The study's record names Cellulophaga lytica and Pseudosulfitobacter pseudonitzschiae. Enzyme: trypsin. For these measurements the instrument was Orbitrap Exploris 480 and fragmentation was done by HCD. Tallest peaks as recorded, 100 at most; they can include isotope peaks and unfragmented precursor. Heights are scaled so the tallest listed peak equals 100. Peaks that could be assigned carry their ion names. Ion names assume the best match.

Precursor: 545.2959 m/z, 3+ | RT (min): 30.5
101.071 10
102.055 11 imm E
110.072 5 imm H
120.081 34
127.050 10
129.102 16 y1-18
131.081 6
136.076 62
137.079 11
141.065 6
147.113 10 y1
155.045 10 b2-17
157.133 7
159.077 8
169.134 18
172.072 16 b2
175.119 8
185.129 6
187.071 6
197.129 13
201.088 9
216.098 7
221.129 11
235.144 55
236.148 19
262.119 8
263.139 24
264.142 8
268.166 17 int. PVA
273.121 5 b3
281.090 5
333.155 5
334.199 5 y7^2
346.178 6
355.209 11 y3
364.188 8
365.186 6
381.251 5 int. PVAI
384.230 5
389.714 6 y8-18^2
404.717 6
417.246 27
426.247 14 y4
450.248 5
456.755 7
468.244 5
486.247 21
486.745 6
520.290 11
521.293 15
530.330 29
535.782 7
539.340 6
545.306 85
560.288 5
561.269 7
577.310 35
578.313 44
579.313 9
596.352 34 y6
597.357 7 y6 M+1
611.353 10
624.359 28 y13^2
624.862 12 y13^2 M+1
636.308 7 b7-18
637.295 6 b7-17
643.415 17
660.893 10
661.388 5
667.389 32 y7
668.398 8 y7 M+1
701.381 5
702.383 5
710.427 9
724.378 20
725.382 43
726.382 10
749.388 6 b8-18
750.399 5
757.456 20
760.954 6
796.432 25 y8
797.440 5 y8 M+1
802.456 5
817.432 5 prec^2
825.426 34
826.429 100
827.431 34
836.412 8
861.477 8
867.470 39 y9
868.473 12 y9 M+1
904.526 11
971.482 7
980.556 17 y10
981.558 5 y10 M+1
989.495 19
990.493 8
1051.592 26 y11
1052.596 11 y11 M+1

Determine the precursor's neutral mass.
It comes to 1632.866 Da, via (m/z − 1.00728) × 3.

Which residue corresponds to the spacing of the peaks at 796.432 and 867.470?
The separation is 71.038, consistent with alanine (A) at residue mass 71.037.

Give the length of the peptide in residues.
Residue count: 17.

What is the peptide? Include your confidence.
GNTNPVAIAEAGIAHAK
Est. probability: 99%
Another precursor seems to contribute: VYTFGPTFR (2+), giving 175.119 is y1 | 263.139 is b2 | 364.188 is b3 | 520.290 is y4 | 577.310 is y5 | 724.378 is y6 | 825.426 is y7